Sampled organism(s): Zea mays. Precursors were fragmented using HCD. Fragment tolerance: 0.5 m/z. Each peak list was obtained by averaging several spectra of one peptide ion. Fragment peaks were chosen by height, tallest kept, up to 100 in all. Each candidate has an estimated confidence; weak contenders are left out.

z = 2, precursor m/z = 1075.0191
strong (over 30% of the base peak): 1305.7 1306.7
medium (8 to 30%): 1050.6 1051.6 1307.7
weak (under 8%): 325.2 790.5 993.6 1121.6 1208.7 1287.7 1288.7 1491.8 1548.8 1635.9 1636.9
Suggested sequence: VVVSESGWPSAGGFGASVDNAR
Confidence in the match: 90%
Alternative assignments: none
Modifications: none | Calculated mass: 2148.0236 Da | Explained intensity: 91% | Cleavages seen: 8 of 21
Interpreted peaks:
* 993.6 = y10
* 1050.6 = y11
* 1051.6 = y11 13C
* 1121.6 = y12
* 1208.7 = y13
* 1287.7 = y14-H2O
* 1288.7 = y14-NH3
* 1305.7 = y14
* 1306.7 = y14 13C
* 1491.8 = y15
* 1548.8 = y16
* 1635.9 = y17
* 1636.9 = y17 13C